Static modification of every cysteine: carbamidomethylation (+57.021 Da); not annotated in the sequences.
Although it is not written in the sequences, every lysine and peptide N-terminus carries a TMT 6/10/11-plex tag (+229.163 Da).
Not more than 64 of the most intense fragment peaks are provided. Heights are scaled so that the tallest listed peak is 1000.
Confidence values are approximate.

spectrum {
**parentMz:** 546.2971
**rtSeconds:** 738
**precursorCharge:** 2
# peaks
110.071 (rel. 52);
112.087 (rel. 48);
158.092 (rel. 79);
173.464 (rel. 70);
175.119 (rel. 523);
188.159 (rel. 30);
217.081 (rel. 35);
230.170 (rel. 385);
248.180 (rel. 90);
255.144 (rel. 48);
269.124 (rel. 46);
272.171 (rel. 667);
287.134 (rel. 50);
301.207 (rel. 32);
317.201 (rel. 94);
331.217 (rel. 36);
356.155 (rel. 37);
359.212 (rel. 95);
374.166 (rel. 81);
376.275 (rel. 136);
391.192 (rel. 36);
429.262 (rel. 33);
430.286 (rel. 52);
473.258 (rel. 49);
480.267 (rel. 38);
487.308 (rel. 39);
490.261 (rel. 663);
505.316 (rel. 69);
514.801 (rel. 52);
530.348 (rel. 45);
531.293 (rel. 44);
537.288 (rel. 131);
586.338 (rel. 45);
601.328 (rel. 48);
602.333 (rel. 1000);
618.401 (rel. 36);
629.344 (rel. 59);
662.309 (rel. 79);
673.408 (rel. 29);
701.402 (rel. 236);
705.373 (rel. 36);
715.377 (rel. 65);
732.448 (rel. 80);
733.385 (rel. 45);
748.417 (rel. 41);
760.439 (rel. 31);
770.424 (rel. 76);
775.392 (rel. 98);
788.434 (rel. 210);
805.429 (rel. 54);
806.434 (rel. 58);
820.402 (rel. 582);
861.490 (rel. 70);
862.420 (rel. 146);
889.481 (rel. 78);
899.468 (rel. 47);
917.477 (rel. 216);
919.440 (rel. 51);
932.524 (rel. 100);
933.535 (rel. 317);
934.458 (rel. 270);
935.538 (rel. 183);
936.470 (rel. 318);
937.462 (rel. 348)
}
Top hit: SLGDVSER
Posterior probability: 99%
Mods: only the fixed ones | Precursor mass error: -2.3 ppm | Share of listed intensity explained: 48% | Cleavages seen: 7 of 7 | Organism: Chaetomium thermophilum
Fragment assignments:
175.119 y(1)+ +R
391.192 y(3)+ +SE
490.261 y(4)+ +V
662.309 y(6)+ +GD
775.392 y(7)+ +L
317.201 b(1)+ +S
430.286 b(2)+ +L
487.308 b(3)+ +G
602.333 b(4)+ +D
701.402 b(5)+ +V
788.434 b(6)+ +S
917.477 b(7)+ +E
158.092 y(1)-NH3+
287.134 y(2)-NH3+
374.166 y(3)-NH3+
770.424 b(6)-H2O+
899.468 b(7)-H2O+
673.408 a(5)+
760.439 a(6)+
889.481 a(7)+
537.288 parent-H2O++
217.081 internal SE
112.087 R-NH3 immonium
230.170 cleaved tag

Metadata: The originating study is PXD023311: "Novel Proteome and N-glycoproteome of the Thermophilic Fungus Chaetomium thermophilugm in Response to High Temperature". The analysed material came from Thermochaetoides thermophila. Recorded for this sample: strain: CGMCC 3.17990; material: mycelium; medium: CCM medium; time: 3 days growth; temperature: 30, 50 and 55 °C mixed in one TMT set; fraction: 6. Digestion: trypsin. Spectra were acquired by HCD fragmentation; the instrument was Q Exactive Plus.